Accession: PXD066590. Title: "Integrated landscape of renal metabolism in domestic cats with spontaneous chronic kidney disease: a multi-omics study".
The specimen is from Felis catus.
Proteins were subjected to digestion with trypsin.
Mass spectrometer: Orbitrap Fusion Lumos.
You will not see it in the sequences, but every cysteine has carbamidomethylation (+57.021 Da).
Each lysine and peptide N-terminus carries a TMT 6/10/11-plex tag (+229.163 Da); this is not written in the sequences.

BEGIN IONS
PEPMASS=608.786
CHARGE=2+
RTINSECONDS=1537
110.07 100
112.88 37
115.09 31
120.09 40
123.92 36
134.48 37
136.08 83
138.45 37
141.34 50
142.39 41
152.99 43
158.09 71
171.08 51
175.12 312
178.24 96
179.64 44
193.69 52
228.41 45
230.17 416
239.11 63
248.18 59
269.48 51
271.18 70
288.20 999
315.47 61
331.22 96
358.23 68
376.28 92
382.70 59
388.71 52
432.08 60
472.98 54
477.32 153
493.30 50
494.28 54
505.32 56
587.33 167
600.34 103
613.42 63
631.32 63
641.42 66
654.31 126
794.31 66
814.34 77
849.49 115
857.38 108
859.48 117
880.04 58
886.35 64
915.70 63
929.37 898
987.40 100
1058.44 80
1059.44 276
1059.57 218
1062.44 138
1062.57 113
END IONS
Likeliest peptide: TYCCDLR [near certain, 99%]
Modified residues: only the fixed ones
Calculated mass: 1215.5579 Da
Bond coverage: 6 of 6
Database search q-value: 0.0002
Source protein: Mitochondrial carrier 2 (MTCH2, A0ABI7YAP6)
Protein positions: 294-300
Species: Felis catus
Measured neutral mass: 1215.557 Da
Residues whose order the peaks leave open: none
Ion assignments:
136.08: imm Y
158.09: y1-NH3
175.12: y1
230.17: cleaved tag
271.18: y2-NH3
288.20: y2
331.22: b1
494.28: b2
654.31: b3
814.34: b4
886.35: y6
929.37: b5